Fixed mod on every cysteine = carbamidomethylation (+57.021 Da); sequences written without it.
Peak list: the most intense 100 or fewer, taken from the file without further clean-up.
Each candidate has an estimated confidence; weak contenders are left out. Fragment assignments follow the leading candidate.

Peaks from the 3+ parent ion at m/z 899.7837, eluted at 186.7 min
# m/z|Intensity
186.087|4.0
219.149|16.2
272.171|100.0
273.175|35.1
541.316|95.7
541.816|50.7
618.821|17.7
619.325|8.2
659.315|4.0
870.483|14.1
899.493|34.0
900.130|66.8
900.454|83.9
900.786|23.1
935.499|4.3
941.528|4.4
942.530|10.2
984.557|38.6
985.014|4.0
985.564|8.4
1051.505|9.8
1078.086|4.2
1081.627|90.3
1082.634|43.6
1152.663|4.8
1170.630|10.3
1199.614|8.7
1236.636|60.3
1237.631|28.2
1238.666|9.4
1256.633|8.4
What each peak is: 984.557 [y9], 1081.627 [y10 +P], 541.316 [y10(2+)], 1152.663 [y11 +A], 935.499 [y18(2+)], 985.014 [y19(2+) +V], 1078.086 [y20(2+) +W], 1199.614 [y23(2+) +GDA], 1256.633 [y24(2+) +N], 186.087 [b2 +AN], 870.483 [y8-17], 541.816 [y10(2+) iso1], 985.564 [y9 iso1], 1082.634 [y10 iso1]
Peptide: ANNGDAWVQASGKDMAPPQISAEVLK (fair); ANNGDAWVEAAGKEMAPPQISAEVLK isolated at M+1 (speculative)

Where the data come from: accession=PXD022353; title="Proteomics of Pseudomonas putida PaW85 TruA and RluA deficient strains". Sample origin: Pseudomonas putida KT2440. The study asks how loss of the tRNA pseudouridine synthases TruA or RluA changes the proteome of Pseudomonas putida, in relation to an elevated mutation frequency. Wild-type, truA deletion and rluA deletion strains were grown in three independent cultures each to mid-log phase and compared by label-free whole-cell proteomics. Sample conditions: strain: PaW85 (KT2440 isogenic); material: whole cells; genotype: wild type; medium: M9 glucose + casamino acids; time: mid-log phase. Digestion protease: trypsin. These spectra were measured on LTQ Orbitrap XL.